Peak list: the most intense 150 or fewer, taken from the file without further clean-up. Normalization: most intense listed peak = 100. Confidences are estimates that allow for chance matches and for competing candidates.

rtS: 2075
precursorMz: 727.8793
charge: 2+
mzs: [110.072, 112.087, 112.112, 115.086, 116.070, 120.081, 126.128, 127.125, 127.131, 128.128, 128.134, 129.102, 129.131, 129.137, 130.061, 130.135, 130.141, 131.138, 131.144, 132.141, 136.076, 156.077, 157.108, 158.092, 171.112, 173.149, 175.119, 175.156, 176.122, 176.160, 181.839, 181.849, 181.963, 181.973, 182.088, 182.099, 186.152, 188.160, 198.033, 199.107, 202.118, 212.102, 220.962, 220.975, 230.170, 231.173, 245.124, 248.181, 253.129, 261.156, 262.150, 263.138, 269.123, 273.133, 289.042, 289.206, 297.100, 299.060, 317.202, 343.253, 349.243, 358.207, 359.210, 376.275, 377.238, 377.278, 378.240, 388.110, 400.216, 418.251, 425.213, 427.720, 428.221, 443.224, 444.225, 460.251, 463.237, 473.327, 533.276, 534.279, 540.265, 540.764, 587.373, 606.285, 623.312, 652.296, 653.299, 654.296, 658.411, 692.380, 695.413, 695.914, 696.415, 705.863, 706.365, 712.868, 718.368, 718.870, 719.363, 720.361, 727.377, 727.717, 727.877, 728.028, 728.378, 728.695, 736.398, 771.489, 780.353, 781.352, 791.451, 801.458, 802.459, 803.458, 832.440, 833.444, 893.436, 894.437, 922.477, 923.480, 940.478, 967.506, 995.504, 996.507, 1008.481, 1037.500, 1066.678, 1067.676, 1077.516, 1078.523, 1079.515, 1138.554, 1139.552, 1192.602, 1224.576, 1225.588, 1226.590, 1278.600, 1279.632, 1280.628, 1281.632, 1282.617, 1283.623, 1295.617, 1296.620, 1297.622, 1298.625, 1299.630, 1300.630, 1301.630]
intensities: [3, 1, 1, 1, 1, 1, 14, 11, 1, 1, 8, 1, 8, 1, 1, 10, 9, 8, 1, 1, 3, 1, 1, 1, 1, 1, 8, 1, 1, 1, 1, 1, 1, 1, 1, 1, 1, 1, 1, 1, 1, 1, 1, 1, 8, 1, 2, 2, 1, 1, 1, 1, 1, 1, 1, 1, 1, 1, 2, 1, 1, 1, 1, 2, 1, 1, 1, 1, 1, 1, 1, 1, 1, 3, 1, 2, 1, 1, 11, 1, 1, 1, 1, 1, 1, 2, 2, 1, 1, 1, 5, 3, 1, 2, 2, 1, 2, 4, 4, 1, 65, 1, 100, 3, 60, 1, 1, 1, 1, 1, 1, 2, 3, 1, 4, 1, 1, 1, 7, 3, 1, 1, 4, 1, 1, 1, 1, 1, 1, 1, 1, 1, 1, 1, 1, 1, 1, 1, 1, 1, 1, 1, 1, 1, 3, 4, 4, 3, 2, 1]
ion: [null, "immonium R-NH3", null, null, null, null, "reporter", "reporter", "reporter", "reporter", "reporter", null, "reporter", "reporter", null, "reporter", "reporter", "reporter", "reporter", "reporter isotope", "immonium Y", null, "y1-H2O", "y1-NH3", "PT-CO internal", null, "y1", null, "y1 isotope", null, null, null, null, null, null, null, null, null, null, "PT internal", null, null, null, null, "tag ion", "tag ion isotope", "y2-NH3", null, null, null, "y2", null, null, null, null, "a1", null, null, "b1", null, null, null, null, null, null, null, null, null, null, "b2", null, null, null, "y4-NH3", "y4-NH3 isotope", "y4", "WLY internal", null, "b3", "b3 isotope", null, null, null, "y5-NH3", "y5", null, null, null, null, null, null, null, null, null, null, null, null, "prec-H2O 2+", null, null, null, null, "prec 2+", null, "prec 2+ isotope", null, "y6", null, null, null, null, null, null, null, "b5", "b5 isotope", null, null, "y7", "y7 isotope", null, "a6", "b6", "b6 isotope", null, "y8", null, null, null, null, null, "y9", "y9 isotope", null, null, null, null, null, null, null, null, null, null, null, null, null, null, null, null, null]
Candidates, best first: {"[TMT6plex]-STDWLYPTSR": "almost certain, 99%"}
Modifications: a TMT 6/10/11-plex tag on the N-terminus
Mass error: +2.5 ppm
Cleavages seen: 8 of 9
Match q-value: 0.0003
Protein match: Homoserine O-acetyltransferase (metXA, A0ABX6NGB7)
Location: 332-341
Species: Oceanidesulfovibrio marinus
Precursor neutral mass: 1453.744 Da
Peptide ends: one end was not made by the enzyme
Order not fixed by the main ion series: P7-T8

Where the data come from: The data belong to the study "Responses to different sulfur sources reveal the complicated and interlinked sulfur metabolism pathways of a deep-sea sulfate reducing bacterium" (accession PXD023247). Sample species: Oceanidesulfovibrio marinus. Cleaved with trypsin. Spectra were recorded on Q Exactive Plus using HCD fragmentation.